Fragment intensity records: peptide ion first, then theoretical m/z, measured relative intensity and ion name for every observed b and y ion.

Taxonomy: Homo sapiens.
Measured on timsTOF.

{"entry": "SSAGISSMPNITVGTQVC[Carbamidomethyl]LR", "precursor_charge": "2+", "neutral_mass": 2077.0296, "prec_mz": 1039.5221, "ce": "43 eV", "ions": {"448.234": [100, "y3"],"503.246": [95, "b6"],"1357.726": [87, "y12"],"416.214": [70, "b5"],"1488.766": [66, "y13"],"1260.673": [57, "y11"],"547.302": [52, "y4"],"1245.614": [49, "b13"],"1033.546": [48, "y9"],"776.408": [40, "y6"],"833.430": [38, "y7"],"1045.498": [36, "b11"],"590.278": [28, "b7"],"721.319": [23, "b8"],"1662.830": [22, "y15"]}}

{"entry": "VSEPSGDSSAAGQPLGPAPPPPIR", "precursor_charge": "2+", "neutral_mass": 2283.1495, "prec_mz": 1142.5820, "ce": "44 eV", "ions": {"672.284": [100, "b7"],"579.361": [79, "y5"],"676.414": [58, "y6"],"988.422": [55, "b11"],"1111.662": [53, "y11"],"844.504": [52, "y8"],"1173.502": [44, "b13"],"917.385": [41, "b10"],"901.525": [34, "y9"]}}

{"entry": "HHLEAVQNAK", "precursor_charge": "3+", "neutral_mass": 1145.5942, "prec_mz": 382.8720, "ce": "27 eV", "ions": {"275.125": [100, "b2"],"460.251": [91, "y4"],"388.209": [90, "b3"],"517.252": [89, "b4"],"559.320": [85, "y5"],"687.357": [70, "b6"],"259.130": [56, "b4++"],"588.289": [55, "b5"],"332.193": [50, "y3"],"759.400": [49, "y7"],"380.203": [48, "y7++"],"630.357": [28, "y6"]}}

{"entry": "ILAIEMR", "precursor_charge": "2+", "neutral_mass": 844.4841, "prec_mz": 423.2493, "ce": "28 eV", "ions": {"732.407": [100, "y6"],"619.323": [77, "y5"],"306.159": [31, "y2"],"548.286": [27, "y4"],"435.202": [26, "y3"]}}

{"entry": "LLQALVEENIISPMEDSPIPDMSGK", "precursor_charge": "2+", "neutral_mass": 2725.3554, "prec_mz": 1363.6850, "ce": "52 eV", "ions": {"767.466": [100, "b7"],"638.424": [79, "b6"],"1123.636": [61, "b10"],"931.455": [56, "y9"],"355.234": [51, "b3"],"539.355": [50, "b5"],"1010.552": [48, "b9"],"291.166": [44, "y3"],"634.286": [44, "y6"],"1046.482": [36, "y10"],"1490.650": [34, "y14"],"896.509": [31, "b8"],"1403.618": [29, "y13"],"1323.752": [25, "b12"],"1236.720": [17, "b11"]}}

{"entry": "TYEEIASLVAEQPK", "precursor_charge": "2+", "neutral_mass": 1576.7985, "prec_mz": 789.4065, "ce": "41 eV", "ions": {"572.304": [100, "y5"],"372.224": [71, "y3"],"942.525": [67, "y9"],"501.267": [65, "y4"],"265.118": [65, "b2"],"523.203": [59, "b4"],"671.372": [48, "y6"],"394.161": [45, "b3"],"1184.652": [41, "y11"],"784.456": [36, "y7"],"1055.609": [35, "y10"],"871.488": [34, "y8"],"907.441": [32, "b8"],"707.325": [29, "b6"],"636.288": [28, "b5"],"794.357": [23, "b7"],"1313.695": [18, "y12"]}}

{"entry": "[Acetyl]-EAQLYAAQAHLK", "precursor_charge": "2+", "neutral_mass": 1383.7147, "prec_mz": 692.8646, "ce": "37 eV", "ions": {"667.389": [100, "y6"],"371.156": [99, "b3"],"468.293": [80, "y4"],"901.489": [78, "y8"],"397.256": [59, "y3"],"1142.632": [54, "y10"],"789.378": [51, "b7"],"647.304": [49, "b5"],"484.240": [43, "b4"],"738.426": [42, "y7"],"260.197": [34, "y2"],"596.352": [33, "y5"],"1213.669": [29, "y11"],"1014.573": [26, "y9"],"1238.616": [24, "b11"]}}

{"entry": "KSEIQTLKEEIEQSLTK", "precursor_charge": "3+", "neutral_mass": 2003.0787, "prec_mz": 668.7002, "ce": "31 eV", "ions": {"705.378": [100, "y6"],"938.499": [92, "y16++"],"947.504": [81, "y8"],"602.825": [74, "y10++"],"687.367": [65, "b6"],"1204.642": [62, "y10"],"709.891": [59, "y12++"],"778.912": [53, "b13++"],"593.819": [51, "b10++"],"1317.726": [48, "y11"],"659.367": [44, "y11++"],"822.428": [44, "b14++"],"248.160": [43, "y2"],"576.335": [43, "y5"],"894.983": [42, "y15++"],"458.261": [39, "b4"],"818.462": [38, "y7"],"773.920": [37, "y13++"],"929.494": [36, "b16++"],"830.462": [36, "y14++"],"345.177": [35, "b3"],"800.451": [33, "b7"],"714.883": [32, "b12++"],"361.245": [31, "y3"],"1076.547": [29, "y9"],"529.298": [27, "b9++"],"216.134": [26, "b2"],"1418.774": [26, "y12"],"878.970": [25, "b15++"],"448.277": [21, "y4"],"586.320": [19, "b5"],"928.546": [18, "b8"],"1186.631": [15, "b10"]}}

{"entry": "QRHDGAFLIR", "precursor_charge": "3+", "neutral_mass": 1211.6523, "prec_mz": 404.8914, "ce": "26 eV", "ions": {"401.287": [100, "y3"],"548.355": [51, "y4"],"665.311": [47, "b6"],"676.414": [40, "y6"],"297.641": [33, "b5++"],"288.203": [30, "y2"],"333.159": [29, "b6++"],"812.380": [28, "b7"],"285.167": [25, "b2"],"211.617": [21, "b3++"],"463.236": [20, "b8++"],"594.274": [20, "b5"],"396.224": [18, "y7++"],"925.464": [17, "b8"],"928.500": [17, "y8"],"422.226": [16, "b3"],"542.804": [14, "y9++"],"537.253": [14, "b4"],"791.441": [11, "y7"],"619.393": [9, "y5"]}}